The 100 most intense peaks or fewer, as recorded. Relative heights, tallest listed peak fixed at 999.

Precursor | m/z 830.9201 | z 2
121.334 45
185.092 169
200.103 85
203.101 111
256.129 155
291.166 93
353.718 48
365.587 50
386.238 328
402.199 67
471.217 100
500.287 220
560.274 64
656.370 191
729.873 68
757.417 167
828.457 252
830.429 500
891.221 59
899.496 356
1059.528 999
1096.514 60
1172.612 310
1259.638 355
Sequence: TTAQSIC[+57.0215]AATGVNPAAK 0.99
PTMs: carbamidomethylation on C7 | Elemental formula: C68H117N21O25S | Precursor mass error: +0.4 ppm | Explained intensity: 81% | Cleavages seen: 10 of 16 | Protein match: Small ribosomal subunit protein uS13 (rpsM, Q9HWF7) | Location: 28-44 | Organism: Pseudomonas aeruginosa | Residues whose order the peaks leave open: A3-Q4, G11-V12, P14-K17
Peak labels: 185.09 -> b2-H2O, 200.10 -> int(AQ), 203.10 -> b2, 256.13 -> b3-H2O, 386.24 -> y4, 402.20 -> b4, 471.22 -> b5-H2O, 500.29 -> y5, 656.37 -> y7, 729.87 -> y15++, 757.42 -> y8, 828.46 -> y9, 899.50 -> y10, 1059.53 -> y11, 1172.61 -> y12, 1259.64 -> y13

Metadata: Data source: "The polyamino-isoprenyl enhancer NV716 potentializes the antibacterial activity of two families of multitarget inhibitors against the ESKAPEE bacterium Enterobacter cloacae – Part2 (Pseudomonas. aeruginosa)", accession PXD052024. Taxon: Pseudomonas aeruginosa BWHPSA046. The protein sample was treated with trypsin for digestion. Which instrument? Q Exactive Plus. Charge deconvolution was applied to those fragments whose charge was readable.